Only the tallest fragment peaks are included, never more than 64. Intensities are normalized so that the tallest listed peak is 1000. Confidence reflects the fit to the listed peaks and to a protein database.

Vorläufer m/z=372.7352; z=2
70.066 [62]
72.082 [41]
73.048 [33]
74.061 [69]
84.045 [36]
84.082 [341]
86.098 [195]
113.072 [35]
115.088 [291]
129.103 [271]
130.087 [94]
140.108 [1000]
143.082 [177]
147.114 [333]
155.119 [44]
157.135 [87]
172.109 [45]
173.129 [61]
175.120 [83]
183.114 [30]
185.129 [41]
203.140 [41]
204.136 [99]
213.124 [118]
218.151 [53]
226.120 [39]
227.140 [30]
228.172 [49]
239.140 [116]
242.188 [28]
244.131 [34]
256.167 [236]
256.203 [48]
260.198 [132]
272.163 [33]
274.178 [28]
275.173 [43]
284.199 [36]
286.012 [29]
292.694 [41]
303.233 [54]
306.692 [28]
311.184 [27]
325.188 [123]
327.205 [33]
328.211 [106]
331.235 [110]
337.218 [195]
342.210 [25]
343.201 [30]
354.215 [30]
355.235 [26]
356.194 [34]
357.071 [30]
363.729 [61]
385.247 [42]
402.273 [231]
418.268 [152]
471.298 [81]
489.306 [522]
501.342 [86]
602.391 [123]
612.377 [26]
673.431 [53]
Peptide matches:
  AATVK[Propionyl]AK - 75%
  another sequence or form - 25%
Neutral mass: 743.456 Da
Peak annotations: 84.08 Imm-K-17 | 147.11 y1 | 115.09 a2 | 129.10 y1-18 | 402.27 y3 | 337.22 y6(2+) | 143.08 b2 | 325.19 b4-18 | 602.39 y5 | 328.21 y6-18(2+) | 130.09 y1-17 | 501.34 y4 | 74.06 Imm-T | 363.73 p-18(2+) | 673.43 y6 | 218.15 y2 | 385.25 y3-17 | 292.69 y5-18(2+) | 72.08 Imm-V | 226.12 b3-18 | 244.13 b3 | 272.16 int. ATV | 343.20 b4 | 355.24 int. VK[Propionyl]A

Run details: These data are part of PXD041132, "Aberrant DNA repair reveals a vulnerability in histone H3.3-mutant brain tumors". In terms of species, the sample is from Homo sapiens. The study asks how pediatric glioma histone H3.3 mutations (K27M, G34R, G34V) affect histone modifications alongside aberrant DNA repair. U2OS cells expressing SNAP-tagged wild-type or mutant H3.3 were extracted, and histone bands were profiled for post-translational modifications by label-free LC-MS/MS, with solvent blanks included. Sample details: strain: U2OS; material: cells (histone gel bands from total extract). The proteins underwent trypsin digestion. How were the spectra acquired? On Q Exactive HF, using HCD.